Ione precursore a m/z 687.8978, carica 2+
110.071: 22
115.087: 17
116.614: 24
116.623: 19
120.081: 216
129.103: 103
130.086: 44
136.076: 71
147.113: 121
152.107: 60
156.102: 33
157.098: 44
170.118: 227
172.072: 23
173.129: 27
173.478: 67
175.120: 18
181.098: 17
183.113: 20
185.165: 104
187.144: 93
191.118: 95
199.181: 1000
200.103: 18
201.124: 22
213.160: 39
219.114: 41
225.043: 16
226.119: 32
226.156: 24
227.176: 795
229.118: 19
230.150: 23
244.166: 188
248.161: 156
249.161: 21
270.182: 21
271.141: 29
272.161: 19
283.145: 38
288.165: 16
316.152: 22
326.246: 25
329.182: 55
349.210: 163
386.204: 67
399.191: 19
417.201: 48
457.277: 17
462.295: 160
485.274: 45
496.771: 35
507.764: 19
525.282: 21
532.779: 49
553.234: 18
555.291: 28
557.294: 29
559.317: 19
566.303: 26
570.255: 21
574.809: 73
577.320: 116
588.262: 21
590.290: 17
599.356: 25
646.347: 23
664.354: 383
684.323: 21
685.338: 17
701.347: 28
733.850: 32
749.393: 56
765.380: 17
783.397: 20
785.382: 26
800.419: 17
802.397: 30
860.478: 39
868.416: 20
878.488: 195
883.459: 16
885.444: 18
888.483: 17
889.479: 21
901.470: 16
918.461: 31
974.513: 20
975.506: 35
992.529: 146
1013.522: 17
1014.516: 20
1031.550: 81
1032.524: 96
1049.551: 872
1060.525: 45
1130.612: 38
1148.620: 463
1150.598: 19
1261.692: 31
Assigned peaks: 129.103 (y1-18) | 130.086 (y1-17) | 147.113 (y1) | 157.098 (int. VG) | 172.072 (int. GN) | 185.165 (int. LV-28) | 199.181 (a2) | 201.124 (int. DL-28) | 213.160 (int. LV) | 227.176 (b2) | 229.118 (int. DL) | 230.150 (y2-18) | 248.161 (y2) | 270.182 (int. LVG) | 271.141 (int. VGN) | 316.152 (int. SDL) | 326.246 (b3) | 329.182 (int. NK[hydroxyisobutyryl]) | 349.210 (y3) | 386.204 (int. GNK[hydroxyisobutyryl]) | 399.191 (int. K[hydroxyisobutyryl]SD-18) | 417.201 (int. K[hydroxyisobutyryl]SD) | 462.295 (y4) | 485.274 (int. VGNK[hydroxyisobutyryl]) | 496.771 (y8(2+)) | 525.282 (y9(2+)) | 559.317 (y5-18) | 566.303 (y10-17(2+)) | 574.809 (y10(2+)) | 577.320 (y5) | 646.347 (y6-18) | 664.354 (y6) | 860.478 (y7-18) | 878.488 (y7) | 974.513 (y8-18) | 975.506 (y8-17) | 992.529 (y8) | 1031.550 (y9-18) | 1032.524 (y9-17) | 1049.551 (y9) | 1130.612 (y10-18) | 1148.620 (y10) | 1261.692 (y11)
Rank 1: LLVGNK[hydroxyisobutyryl]SDLTTK (90%)
Modified residues: hydroxyisobutyrylation on K6
Chemical formula: C60H107N15O21
Calculated mass: 1373.7766 Da
Share of listed intensity explained: 73%
Backbone bonds with an ion: 11 of 11
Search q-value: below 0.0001
From protein: Ras-related protein Rab-1B (Rab1b, Q9D1G1)
Observed mass: 1373.781 Da

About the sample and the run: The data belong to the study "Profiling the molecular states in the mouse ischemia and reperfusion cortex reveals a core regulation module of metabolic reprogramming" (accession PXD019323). Material from Mus musculus was analysed. Proteolysis was carried out with trypsin. Setup: Q Exactive Plus, HCD.